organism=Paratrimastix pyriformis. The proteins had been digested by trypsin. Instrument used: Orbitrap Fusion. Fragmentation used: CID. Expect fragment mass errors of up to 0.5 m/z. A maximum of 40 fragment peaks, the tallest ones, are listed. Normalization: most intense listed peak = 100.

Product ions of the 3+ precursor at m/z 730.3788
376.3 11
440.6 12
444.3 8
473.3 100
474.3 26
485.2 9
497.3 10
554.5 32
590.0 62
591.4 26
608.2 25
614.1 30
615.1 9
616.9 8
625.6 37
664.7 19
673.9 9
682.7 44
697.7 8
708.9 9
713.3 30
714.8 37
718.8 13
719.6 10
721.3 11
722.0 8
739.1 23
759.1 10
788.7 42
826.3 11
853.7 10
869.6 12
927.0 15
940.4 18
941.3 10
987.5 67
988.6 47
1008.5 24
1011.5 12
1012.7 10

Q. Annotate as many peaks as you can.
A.
485.2,y3
614.1,y4
713.3,y5
826.3,y6
940.4,y7
1011.5,y8
376.3,b5²⁺
440.6,b6²⁺
554.5,b8²⁺
590.0,b9²⁺
625.6,b10²⁺
682.7,b11²⁺
739.1,b12²⁺
788.7,b13²⁺
1008.5,b16²⁺
497.3,b7²⁺ or y8-H2O²⁺
615.1,y4+i
941.3,y7+i

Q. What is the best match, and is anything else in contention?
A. (tmt)-HGLVDEINAANLVEM(ox)YR
Confidence: almost certain

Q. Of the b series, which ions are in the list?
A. b5, b6, b8, b9, b10, b11, b12, b13 and b16.

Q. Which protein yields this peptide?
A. protein disulfide-isomerase (PAPYR_2003, A0ABQ8UVN5), residues 228 to 244.

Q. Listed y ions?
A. y3, y4, y5, y6, y7 and y8.